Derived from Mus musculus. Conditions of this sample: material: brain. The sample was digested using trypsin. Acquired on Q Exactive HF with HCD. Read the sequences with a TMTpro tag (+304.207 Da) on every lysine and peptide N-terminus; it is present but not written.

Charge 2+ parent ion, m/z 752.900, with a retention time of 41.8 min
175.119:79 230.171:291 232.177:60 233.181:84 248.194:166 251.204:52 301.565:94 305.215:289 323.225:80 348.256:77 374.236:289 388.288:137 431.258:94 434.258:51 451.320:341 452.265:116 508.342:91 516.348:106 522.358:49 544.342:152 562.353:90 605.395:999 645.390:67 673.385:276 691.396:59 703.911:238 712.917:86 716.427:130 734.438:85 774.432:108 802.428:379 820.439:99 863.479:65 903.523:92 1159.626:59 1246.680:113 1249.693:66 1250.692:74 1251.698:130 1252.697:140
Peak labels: 305.215 (whole tag); 431.258 (b2-H3PO4); 451.320 (y1); 508.342 (y2); 544.342 (b3-H3PO4); 605.395 (y3); 673.385 (b4-H3PO4); 703.911 (parent-H3PO4^2+); 716.427 (y4-H2O); 734.438 (y4); 802.428 (b5-H3PO4); 863.479 (y5)
Interpretation: S(+79.97)GLEEPGK, 99%
Theoretical neutral mass: 1503.7831 Da; Matched intensity: 52%; Bonds covered: 5 of 7; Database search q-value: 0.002; Organism: Mus musculus; Neutral mass: 1503.785 Da